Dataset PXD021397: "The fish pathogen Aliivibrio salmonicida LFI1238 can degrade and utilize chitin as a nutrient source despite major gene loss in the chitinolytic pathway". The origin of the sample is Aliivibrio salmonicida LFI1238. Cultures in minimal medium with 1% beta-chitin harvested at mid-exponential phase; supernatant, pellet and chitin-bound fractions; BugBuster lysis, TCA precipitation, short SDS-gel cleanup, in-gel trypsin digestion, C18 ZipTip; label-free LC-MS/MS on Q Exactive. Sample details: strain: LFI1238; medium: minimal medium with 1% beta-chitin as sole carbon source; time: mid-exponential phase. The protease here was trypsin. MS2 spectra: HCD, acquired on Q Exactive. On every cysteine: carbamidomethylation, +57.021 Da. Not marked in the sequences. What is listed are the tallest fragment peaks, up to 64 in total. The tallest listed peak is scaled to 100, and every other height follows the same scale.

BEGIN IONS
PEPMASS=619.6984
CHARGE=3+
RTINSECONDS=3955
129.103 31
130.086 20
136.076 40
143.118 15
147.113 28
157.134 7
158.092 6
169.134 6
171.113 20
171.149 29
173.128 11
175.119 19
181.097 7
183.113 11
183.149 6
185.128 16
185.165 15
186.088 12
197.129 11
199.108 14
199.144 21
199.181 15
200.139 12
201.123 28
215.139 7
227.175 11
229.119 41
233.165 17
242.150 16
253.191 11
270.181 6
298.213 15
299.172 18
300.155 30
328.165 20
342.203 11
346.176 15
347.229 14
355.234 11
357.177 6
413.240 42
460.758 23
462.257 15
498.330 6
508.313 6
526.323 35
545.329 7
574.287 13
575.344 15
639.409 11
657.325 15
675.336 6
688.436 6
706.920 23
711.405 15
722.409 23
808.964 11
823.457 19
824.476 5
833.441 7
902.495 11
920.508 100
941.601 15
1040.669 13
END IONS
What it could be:
- IDLALIQGIPTFIDTVK	0.99
PTMs: none; Molecular formula: C87H145N19O25; Monoisotopic mass: 1856.0659 Da; Error: +4.0 ppm; Explained intensity: 69%; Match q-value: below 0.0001; Protein match: D-ribose pyranase (rbsD, B6EKH2); Protein positions: 40-56; Stretches of unproven order: I1-D2, Q7-I9, T15-V16
Ion assignments:
129.103: y1-H2O+
130.086: y1-NH3+
143.118: internal-GI-CO
147.113: y1+
157.134: internal-LA-CO
158.092: internal-QG-CO
171.113: internal-GI
181.097: internal-PT-H2O
185.128: internal-LA
186.088: internal-QG
199.108: internal-PT
199.181: internal-LI-CO
201.123: a2+
227.175: internal-LI
229.119: b2+
242.150: internal-IQ
298.213: internal-LAL
299.172: internal-IQG
300.155: internal-DLA
328.165: internal-PTF-H2O
342.203: b3+
346.176: internal-PTF
347.229: y3+
355.234: internal-LIQ
413.240: b4+
460.758: y8++
462.257: y4+
498.330: a5+
508.313: b5-H2O+
526.323: b5+
574.287: internal-PTFID
575.344: y5+
639.409: b6+
675.336: internal-PTFIDT
722.409: y6+
823.457: y7+
902.495: y8-H2O+
920.508: y8+